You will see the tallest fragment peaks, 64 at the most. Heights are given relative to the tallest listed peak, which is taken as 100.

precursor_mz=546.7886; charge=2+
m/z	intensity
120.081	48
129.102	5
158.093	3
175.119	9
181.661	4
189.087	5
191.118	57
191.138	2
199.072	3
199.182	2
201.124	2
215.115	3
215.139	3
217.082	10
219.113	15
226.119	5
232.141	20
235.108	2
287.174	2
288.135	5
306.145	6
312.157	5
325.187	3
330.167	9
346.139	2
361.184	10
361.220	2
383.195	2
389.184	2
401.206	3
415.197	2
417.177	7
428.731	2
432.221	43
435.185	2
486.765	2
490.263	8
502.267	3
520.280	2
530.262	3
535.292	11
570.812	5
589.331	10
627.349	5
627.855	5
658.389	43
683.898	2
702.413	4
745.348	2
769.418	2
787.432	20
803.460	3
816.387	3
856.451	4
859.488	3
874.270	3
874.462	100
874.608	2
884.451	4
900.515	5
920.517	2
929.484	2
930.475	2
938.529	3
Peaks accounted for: {"874.462": "y8", "191.118": "a2", "120.081": "immonium F", "658.389": "y6", "432.221": "y4", "787.432": "y7", "232.141": "y2", "219.113": "b2", "217.082": "int(SE)", "361.184": "y3", "330.167": "int(SEL)", "175.119": "y1", "417.177": "b4-H2O", "306.145": "b3", "288.135": "b3-H2O", "189.087": "int(SE-CO)", "312.157": "int(SEL-H2O)", "856.451": "y8-H2O", "158.093": "y1-NH3", "502.267": "y9-H2O²⁺", "199.072": "int(SE-H2O)", "530.262": "b5-H2O", "215.115": "y2-NH3", "428.731": "y8-H2O²⁺", "435.185": "b4", "235.108": "int(FS)", "769.418": "y7-H2O", "415.197": "y4-NH3"}
Best match: AFSELLAEGR
Reliability: confident, 99%
Competing matches: n/a
Molecular formula: C48H77N13O16
Monoisotopic mass: 1091.5611 Da
Matched intensity: 78%
Bonds covered: 7 of 9
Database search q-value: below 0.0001
Likely also present: KVPQVSTPTLVEVSR [z=3] - y3 361.220, y4 490.263, y5 589.331, y6 702.413, y7 803.460, y8 900.515, b9 938.529

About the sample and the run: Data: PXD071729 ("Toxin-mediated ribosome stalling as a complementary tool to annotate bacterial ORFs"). Organism(s): Mycobacterium tuberculosis H37Rv. The protein sample was treated with trypsin for digestion. Acquired on Orbitrap Eclipse.